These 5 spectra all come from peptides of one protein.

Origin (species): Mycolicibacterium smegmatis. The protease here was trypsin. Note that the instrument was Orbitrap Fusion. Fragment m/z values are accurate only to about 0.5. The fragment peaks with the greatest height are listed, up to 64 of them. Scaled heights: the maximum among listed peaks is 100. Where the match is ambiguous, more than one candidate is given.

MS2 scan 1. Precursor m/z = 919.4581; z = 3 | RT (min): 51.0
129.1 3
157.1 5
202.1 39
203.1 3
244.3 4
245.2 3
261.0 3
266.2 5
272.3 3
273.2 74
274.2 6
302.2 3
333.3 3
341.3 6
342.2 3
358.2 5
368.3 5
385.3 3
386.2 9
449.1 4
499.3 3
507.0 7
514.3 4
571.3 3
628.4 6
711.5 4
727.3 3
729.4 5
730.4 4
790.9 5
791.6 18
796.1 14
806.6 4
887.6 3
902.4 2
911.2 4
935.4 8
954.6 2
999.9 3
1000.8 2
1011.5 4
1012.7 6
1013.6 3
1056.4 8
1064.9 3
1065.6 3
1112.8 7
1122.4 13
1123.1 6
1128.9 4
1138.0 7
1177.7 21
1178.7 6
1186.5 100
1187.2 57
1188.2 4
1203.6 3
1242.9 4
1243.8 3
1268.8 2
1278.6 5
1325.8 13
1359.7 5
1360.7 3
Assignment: SNAIPYLEQEAAERGDIRDQQQPK
Match confidence: near certain, 99%
Ions assigned: 1186.5 -> y(20)^2+, 273.2 -> b(3), 202.1 -> b(2), 796.1 -> b(21)^3+, 386.2 -> b(4), 935.4 -> y(16)^2+, 1012.7 -> y(8), 628.4 -> y(5), 368.3 -> b(4)-H2O, 244.3 -> y(2), 1242.9 -> y(21)^2+, 1013.6 -> y(8) isotope, 129.1 -> y(1)-H2O

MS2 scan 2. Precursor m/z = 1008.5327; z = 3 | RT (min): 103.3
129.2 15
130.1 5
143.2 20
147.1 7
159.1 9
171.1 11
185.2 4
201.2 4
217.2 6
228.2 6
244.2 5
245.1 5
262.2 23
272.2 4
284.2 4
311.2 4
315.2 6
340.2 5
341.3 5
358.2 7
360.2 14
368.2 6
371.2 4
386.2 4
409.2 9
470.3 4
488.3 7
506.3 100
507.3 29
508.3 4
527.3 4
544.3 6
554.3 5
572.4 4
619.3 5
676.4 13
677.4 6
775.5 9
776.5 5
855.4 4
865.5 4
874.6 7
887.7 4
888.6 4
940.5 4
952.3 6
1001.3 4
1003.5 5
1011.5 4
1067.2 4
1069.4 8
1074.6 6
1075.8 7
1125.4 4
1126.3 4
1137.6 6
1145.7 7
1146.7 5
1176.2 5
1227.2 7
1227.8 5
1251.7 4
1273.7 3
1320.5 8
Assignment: GLGSAWTTLHLLGEGEKQAAEVVGIPFDK
Match confidence: near certain, 99%
Ions assigned: 506.3 -> y(4), 507.3 -> y(4) isotope, 262.2 -> y(2), 143.2 -> a(2), 129.2 -> y(1)-H2O, 676.4 -> y(6), 171.1 -> b(2), 409.2 -> y(3), 159.1 -> W immonium, 775.5 -> y(7), 1069.4 -> y(20)^2+, 147.1 -> y(1), 488.3 -> y(4)-H2O, 1145.7 -> y(11), 1075.8 -> b(21)^2+, 1074.6 -> y(10), 315.2 -> b(4), 368.2 -> b(5)-H2O, 228.2 -> b(3), 1137.6 -> b(11), 677.4 -> y(6) isotope, 544.3 -> a(6), 1176.2 -> y(22)^2+, 244.2 -> y(2)-H2O, 1146.7 -> y(11) isotope, 619.3 -> y(5), 554.3 -> b(6)-H2O, 776.5 -> y(7) isotope, 386.2 -> b(5), 572.4 -> b(6), 1273.7 -> y(12)

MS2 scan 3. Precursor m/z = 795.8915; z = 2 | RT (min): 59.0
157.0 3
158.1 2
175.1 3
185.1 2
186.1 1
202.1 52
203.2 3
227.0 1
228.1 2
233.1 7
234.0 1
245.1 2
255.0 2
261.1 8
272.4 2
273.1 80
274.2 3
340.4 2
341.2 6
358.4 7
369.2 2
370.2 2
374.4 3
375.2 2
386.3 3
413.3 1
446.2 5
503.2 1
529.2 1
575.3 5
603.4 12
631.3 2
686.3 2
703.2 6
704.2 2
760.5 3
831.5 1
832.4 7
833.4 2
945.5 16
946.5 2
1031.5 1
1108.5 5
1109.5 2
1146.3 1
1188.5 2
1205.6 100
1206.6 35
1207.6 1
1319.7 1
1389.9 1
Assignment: SNAIPYLEQEAAER
Match confidence: near certain, 99%
Ions assigned: 1205.6 -> y(10), 273.1 -> b(3), 202.1 -> b(2), 1206.6 -> y(10) isotope, 945.5 -> y(8), 603.4 -> y(10)^2+, 832.4 -> y(7), 703.2 -> y(6), 446.2 -> y(4), 575.3 -> y(5), 1108.5 -> y(9), 157.0 -> y(1)-H2O, 386.3 -> b(4), 175.1 -> y(1), 185.1 -> b(2)-NH3, 704.2 -> y(6) isotope, 245.1 -> a(3), 833.4 -> y(7) isotope, 1109.5 -> y(9) isotope, 369.2 -> b(4)-NH3, 946.5 -> y(8) isotope

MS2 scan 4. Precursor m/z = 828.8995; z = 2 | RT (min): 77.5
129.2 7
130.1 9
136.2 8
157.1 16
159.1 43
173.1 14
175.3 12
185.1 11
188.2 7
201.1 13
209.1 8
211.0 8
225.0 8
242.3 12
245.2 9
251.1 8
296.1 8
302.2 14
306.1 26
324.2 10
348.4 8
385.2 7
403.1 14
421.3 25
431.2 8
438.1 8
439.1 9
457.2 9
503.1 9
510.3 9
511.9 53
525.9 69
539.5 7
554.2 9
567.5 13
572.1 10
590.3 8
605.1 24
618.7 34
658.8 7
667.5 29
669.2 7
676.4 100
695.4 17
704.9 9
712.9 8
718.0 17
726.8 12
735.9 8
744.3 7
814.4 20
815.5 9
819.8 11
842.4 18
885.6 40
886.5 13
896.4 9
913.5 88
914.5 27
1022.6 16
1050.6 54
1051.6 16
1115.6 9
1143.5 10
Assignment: RLPAEQFAHWDTW
Match confidence: near certain, 99%
Ions assigned: 676.4 -> b(11)^2+, 913.5 -> b(8), 525.9 -> b(9)^2+, 1050.6 -> b(9), 159.1 -> W immonium, 618.7 -> b(10)^2+, 914.5 -> b(8) isotope, 306.1 -> y(2), 421.3 -> b(4)-NH3 or y(3), 842.4 -> b(7), 695.4 -> b(6), 1051.6 -> b(9) isotope, 1022.6 -> a(9), 726.8 -> b(12)^2+, 242.3 -> a(2), 819.8 -> parent-H2O^2+, 896.4 -> b(8)-NH3, 590.3 -> y(4)-NH3, 438.1 -> b(4), 348.4 -> b(6)^2+, 129.2 -> a(1), 539.5 -> a(5), 744.3 -> y(5)

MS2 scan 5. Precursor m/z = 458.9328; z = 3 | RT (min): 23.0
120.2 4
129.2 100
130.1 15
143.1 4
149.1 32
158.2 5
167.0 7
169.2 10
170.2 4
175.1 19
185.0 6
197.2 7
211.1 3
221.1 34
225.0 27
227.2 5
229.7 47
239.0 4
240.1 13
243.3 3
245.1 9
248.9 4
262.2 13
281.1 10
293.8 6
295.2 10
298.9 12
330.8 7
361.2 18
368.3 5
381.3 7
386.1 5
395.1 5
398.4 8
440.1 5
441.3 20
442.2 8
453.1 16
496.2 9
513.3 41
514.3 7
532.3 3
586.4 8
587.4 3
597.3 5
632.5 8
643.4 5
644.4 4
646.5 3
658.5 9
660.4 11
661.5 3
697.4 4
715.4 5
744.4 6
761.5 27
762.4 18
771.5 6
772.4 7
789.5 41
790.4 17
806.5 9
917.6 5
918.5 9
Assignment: KRLDFEKPVSR
Match confidence: near certain, 99%
Ions assigned: 229.7 -> y(4)^2+, 513.3 -> b(4), 789.5 -> b(6), 221.1 -> b(5)^3+, 441.3 -> y(4)-NH3, 175.1 -> y(1), 361.2 -> y(3), 790.4 -> b(6) isotope, 453.1 -> parent-H2O^3+, 262.2 -> y(2), 660.4 -> b(5), 245.1 -> y(2)-NH3, 586.4 -> y(5), 398.4 -> b(3), 442.2 -> y(4)-NH3 isotope, 381.3 -> b(3)-NH3, 330.8 -> b(5)^2+, 514.3 -> b(4) isotope, 772.4 -> b(6)-NH3, 771.5 -> b(6)-H2O, 293.8 -> y(5)^2+, 643.4 -> b(5)-NH3, 917.6 -> b(7), 715.4 -> y(6), 143.1 -> b(2)^2+, 697.4 -> y(6)-H2O, 587.4 -> y(5) isotope, 661.5 -> b(5) isotope

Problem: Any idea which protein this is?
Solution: Nitroreductase (MSMEI_1596, I7G631).

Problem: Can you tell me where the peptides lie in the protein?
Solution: KRLDFEKPVSR (19-29), SNAIPYLEQEAAER (71-84), SNAIPYLEQEAAERGDIRDQQQPK (71-94), GLGSAWTTLHLLGEGEKQAAEVVGIPFDK (151-179), RLPAEQFAHWDTW (201-213).

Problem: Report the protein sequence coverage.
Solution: 36% (77 of 213 residues).